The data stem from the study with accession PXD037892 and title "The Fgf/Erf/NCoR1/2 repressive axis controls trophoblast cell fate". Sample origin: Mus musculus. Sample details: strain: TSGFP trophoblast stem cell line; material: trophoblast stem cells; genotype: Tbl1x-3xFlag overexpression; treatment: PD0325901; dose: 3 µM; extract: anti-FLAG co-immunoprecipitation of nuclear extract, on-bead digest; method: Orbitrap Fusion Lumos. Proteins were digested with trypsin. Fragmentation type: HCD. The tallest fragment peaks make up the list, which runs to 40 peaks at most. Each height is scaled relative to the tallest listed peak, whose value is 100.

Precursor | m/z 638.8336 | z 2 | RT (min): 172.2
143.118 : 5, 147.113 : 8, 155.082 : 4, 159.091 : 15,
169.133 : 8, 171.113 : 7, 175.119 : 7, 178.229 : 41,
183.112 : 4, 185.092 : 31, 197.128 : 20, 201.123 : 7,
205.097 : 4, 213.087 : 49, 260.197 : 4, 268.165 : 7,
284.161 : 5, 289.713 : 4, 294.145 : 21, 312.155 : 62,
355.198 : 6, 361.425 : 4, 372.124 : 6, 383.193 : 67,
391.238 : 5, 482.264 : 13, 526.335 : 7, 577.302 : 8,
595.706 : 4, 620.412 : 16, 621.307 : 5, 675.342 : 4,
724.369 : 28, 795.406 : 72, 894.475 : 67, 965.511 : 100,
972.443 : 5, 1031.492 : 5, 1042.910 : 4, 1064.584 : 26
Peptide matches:
#1 DPVAVAFADMLK | 99%
PTMs: none | Mass error: -0.5 ppm | Share of listed intensity explained: 81% | Cleavages seen: 9 of 11 | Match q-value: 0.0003 | Taxon: Mus musculus | Termini: one end was not made by the enzyme | Order taken from the database: D1-P2, A8-D9
Identified fragments: 143.118 VA-CO internal | 147.113 y1 | 169.133 PV-CO internal | 171.113 VA internal | 185.092 a2 | 197.128 PV internal | 213.087 b2 | 260.197 y2 | 268.165 PVA internal | 284.161 a3 | 294.145 b3-H2O | 312.155 b3 | 355.198 a4 | 383.193 b4 | 391.238 y3 | 482.264 b5 | 577.302 y5 | 724.369 y6 | 795.406 y7 | 894.475 y8 | 965.511 y9 | 1064.584 y10